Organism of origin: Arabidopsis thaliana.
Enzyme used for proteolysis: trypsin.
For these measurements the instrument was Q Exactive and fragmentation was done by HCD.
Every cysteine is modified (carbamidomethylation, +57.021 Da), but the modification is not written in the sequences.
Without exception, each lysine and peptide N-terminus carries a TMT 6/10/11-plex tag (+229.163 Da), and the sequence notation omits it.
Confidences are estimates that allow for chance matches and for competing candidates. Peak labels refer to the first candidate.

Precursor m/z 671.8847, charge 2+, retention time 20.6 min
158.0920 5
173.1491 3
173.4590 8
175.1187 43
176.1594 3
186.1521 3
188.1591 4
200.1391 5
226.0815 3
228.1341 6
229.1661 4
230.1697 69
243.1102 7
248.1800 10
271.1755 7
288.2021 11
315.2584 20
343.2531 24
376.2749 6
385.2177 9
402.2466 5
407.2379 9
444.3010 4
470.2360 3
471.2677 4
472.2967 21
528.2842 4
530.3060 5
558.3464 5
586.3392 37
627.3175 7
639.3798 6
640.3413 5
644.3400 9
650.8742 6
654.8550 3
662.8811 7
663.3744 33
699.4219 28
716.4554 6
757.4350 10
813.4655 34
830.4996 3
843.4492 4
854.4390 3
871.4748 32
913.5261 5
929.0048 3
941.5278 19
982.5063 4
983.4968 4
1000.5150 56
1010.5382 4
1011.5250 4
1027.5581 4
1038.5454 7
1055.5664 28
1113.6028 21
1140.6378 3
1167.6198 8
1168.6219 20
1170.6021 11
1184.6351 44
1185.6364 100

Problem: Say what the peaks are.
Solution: 175.1187 -> y1, 288.2021 -> y2, 402.2466 -> y3, 530.3060 -> y4, 644.3400 -> y5, 757.4350 -> y6, 871.4748 -> y7, 1000.5150 -> y8, 343.2531 -> b1, 472.2967 -> b2, 586.3392 -> b3, 699.4219 -> b4, 813.4655 -> b5, 941.5278 -> b6, 1055.5664 -> b7, 158.0920 -> y1-NH3, 271.1755 -> y2-NH3, 385.2177 -> y3-NH3, 627.3175 -> y5-NH3, 854.4390 -> y7-NH3, 982.5063 -> y8-H2O, 983.4968 -> y8-NH3, 1038.5454 -> b7-NH3, 315.2584 -> a1, 444.3010 -> a2, 558.3464 -> a3, 913.5261 -> a6, 662.8811 -> precursor-H2O^2, 663.3744 -> precursor-NH3^2, 200.1391 -> int NL-CO, 228.1341 -> int NL, 243.1102 -> int NQ, 470.2360 -> int NLNQ, 230.1697 -> cleaved tag

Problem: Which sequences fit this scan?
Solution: IENLNQNIR
Match confidence: 0.99

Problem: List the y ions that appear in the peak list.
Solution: y1, y2, y3, y4, y5, y6, y7 and y8.

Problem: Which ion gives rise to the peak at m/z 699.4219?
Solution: m/z 699.4219 is assigned as b4, that is, the first 4 residues (IENL), charge 1+.

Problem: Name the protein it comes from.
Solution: Probable aldo-keto reductase 2 (AGD2, Q84M96), residues 289 to 297 (not unique: other genes encoding it, 5).